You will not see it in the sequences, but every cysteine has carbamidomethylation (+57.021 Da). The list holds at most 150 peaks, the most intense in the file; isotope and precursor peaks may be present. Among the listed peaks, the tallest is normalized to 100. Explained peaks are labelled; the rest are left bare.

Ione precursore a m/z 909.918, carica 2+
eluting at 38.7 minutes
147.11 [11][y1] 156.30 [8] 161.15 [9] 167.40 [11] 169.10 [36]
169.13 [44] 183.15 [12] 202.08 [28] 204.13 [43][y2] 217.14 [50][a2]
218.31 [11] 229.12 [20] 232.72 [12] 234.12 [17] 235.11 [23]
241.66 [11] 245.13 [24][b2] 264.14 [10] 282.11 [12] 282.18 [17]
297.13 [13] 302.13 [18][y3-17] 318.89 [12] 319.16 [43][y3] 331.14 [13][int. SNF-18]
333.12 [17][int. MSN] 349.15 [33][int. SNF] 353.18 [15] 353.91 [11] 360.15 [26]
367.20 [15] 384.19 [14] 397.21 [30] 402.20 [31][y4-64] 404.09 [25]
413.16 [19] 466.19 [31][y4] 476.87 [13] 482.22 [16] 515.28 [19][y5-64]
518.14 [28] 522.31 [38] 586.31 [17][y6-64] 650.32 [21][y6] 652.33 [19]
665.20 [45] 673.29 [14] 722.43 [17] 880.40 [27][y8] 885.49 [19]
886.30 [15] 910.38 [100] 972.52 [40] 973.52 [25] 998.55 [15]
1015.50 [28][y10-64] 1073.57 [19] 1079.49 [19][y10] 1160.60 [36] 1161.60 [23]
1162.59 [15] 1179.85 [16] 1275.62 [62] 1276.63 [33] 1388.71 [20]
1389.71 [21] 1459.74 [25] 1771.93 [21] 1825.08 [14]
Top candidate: LMSNFFAQTEALM[Oxidation]N[Deamidated]GK
Certainty: very high, 98%
Modifications: oxidation on M13 and deamidation on N14
Chemical formula: C79H123N19O26S2
Bonds covered: 8 of 15
Order taken from the database: L1-M2, S3-F6, A7-Q8, T9-E10, A11-L12

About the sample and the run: Organism(s): Flavobacterium johnsoniae UW101. Sample conditions: strain: UW101; material: soluble fraction; extract: SDS-PAGE gel bands, trypsin digest. Proteolysis: trypsin. MS used: Orbitrap Fusion Lumos.